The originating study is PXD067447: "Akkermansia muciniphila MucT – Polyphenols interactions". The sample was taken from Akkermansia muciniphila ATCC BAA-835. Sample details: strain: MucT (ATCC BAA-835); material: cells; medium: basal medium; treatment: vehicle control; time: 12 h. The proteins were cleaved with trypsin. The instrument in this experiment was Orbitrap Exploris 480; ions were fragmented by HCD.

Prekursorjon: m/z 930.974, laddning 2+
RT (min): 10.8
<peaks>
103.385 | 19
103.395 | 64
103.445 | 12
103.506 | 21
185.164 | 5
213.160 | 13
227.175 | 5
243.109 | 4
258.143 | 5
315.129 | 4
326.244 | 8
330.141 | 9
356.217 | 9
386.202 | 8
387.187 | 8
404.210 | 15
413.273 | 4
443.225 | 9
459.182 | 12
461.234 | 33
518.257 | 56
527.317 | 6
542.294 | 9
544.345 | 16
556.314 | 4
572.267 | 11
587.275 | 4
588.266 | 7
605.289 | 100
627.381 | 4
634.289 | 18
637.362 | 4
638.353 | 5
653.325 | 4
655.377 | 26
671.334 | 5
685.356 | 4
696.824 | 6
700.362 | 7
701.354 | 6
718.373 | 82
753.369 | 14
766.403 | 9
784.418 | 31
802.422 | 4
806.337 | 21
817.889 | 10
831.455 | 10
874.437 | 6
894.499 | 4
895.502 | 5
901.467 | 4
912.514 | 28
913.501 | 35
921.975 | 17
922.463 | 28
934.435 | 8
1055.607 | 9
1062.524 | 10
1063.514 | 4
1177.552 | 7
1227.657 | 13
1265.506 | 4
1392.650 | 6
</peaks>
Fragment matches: 227.175 = b2+ | 356.217 = b3+ | 634.289 = y7+ | 696.824 = y14++ | 753.369 = y15++ | 806.337 = y9+ | 817.889 = y16++ | 874.437 = y17++ | 921.975 = p-H2O++ | 922.463 = p-NH3++ | 934.435 = y10+ | 1055.607 = b9+ | 1062.524 = y11+ | 1177.552 = y12+ | 1227.657 = b11+ | 1392.650 = y14+
Candidates: {"ILELSQDKKGDGNGSSGR": "99%"}
PTMs: none
Calculated mass: 1859.9337 Da
Share of listed intensity explained: 20%
Backbone bonds with an ion: 9 of 17
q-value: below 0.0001
Observed mass: 1859.933 Da